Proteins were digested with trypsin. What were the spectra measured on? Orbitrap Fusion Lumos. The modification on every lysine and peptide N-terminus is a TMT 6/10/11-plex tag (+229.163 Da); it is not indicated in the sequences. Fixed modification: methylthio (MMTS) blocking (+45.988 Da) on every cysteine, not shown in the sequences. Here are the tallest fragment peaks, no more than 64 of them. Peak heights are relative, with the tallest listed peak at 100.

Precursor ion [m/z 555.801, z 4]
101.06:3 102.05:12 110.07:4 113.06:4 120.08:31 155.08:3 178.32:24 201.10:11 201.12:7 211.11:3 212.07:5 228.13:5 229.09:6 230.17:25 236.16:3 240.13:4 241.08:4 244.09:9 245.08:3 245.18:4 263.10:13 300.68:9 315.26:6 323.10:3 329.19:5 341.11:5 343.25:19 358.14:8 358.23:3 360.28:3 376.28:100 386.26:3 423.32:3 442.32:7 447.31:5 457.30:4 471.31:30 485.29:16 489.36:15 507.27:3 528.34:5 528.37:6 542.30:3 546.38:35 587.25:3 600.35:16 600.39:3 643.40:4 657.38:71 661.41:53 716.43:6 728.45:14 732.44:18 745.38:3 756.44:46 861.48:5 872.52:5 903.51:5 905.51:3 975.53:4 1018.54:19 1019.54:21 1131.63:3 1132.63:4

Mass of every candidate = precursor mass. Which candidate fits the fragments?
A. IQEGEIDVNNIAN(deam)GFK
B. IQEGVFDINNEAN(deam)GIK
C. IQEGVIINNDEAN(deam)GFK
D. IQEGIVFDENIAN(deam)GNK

The answer is B.

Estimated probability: 99%
Fragment matches: 376.28 is y1, 489.36 is y2, 245.18 is y2++, 546.38 is y3, 661.41 is y4, 732.44 is y5, 861.48 is y6, 975.53 is y7, 343.25 is b1, 471.31 is b2, 600.35 is b3, 657.38 is b4, 756.44 is b5, 903.51 is b6, 1018.54 is b7, 1131.63 is b8, 528.37 is y3-H2O, 643.40 is y4-H2O, 315.26 is a1, 728.45 is a5, 228.13 is IN internal, 229.09 is NN internal, 244.09 is NE internal, 263.10 is FD internal, 358.14 is NNE internal, 102.05 is E immonium, 120.08 is F immonium, 230.17 is whole tag, 1019.54 is b7 M+1